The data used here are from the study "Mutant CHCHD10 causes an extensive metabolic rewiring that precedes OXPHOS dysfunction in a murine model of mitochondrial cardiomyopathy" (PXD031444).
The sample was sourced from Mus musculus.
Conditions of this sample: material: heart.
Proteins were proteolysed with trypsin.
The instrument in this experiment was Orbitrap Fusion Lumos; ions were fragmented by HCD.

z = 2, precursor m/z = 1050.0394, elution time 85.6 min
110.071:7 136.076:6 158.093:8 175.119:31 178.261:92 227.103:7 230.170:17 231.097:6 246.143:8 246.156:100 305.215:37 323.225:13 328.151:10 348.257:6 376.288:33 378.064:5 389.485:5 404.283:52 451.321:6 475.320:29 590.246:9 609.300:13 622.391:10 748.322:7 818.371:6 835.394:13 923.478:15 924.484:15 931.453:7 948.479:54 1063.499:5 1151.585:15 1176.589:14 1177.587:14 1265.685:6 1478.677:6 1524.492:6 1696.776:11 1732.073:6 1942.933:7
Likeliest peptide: [TMTpro]-VAFGEDIDLPETFDAR
Confidence: near certain
Not ruled out: nothing close
Chemical formula: C88[13C]7H144N20[15N]2O31; Mass error: +4.7 ppm; Cleavages seen: 10 of 15; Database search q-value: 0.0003; Source protein: Cathepsin B (Ctsb, P10605); Location: 72-87; Species: Mus musculus; Precursor neutral mass: 2098.064 Da
Peak identities: y1 at 175.119, y2 at 246.156, y5 at 609.300, y7 at 835.394, y8 at 948.479, y9 at 1063.499, y10 at 1176.589, b1 at 404.283, b2 at 475.320, b3 at 622.391, b6 at 923.478, b8 at 1151.585, y1-NH3 at 158.093, y7-NH3 at 818.371, y8-NH3 at 931.453, a1 at 376.288, internal-PE at 227.103, internal-ET at 231.097, internal-PET at 328.151, internal-PETFD at 590.246, intact tag at 305.215, b6 M+1 at 924.484, y10 M+1 at 1177.587